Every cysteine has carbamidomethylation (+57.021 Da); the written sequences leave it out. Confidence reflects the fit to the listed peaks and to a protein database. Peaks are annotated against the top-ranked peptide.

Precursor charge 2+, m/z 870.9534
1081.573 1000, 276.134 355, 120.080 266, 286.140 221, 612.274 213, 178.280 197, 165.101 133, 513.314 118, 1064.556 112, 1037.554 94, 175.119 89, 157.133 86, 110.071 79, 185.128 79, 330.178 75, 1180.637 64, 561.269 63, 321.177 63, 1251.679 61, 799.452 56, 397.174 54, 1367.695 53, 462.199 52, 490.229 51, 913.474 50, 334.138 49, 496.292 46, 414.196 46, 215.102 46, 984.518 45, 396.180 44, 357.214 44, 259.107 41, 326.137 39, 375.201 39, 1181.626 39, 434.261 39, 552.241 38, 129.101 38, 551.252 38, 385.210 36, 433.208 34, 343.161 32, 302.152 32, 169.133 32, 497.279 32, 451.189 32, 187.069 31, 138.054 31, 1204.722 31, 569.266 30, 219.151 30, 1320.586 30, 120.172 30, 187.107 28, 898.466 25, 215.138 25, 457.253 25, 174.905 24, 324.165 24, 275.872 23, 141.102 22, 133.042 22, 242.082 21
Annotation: 120.080 -> F immonium, 175.119 -> y1, 187.069 -> internal DA, 187.107 -> internal VD-28, 215.102 -> internal VD, 259.107 -> b2-17, 276.134 -> b2, 286.140 -> internal VDA, 343.161 -> internal QVD, 375.201 -> b3, 385.210 -> internal VDAV, 414.196 -> internal QVDA, 490.229 -> b4, 496.292 -> y4-17, 513.314 -> y4, 561.269 -> b5, 569.266 -> internal PANGQT, 913.474 -> y8, 984.518 -> y9, 1064.556 -> y10-17, 1081.573 -> y10, 1180.637 -> y11, 1251.679 -> y12
Sequence: FQVDAVPANGQTPIQR
ID confidence: very strong, 99%
Share of listed intensity explained: 57%; Backbone bonds with an ion: 9 of 15; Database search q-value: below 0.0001; Protein match: Fibronectin (FN1, P02751); Observed mass: 1739.892 Da; Order not fixed by the main ion series: F1-Q2, N9-T12, P13-Q15

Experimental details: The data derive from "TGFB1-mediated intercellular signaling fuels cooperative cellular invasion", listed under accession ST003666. The biological material was derived from Homo sapiens. The study asks how leader and follower cell subpopulations, isolated from a collectively invading cancer cell population by image-guided selection (SaGA), communicate during cooperative invasion. Conditioned media from the two subpopulations were compared by label-free proteomics to define differences in their secreted proteins. Conditioned media from leader and follower cultures; label-free LC-MS/MS proteomics on Orbitrap Fusion Lumos, searched against human UniProtKB/Swiss-Prot. Recorded for this sample: material: conditioned medium; strain: leader subpopulation. Digestion: trypsin. Fragmentation was carried out by HCD, with Thermo Orbitrap Fusion Lumos Tribrid as the instrument.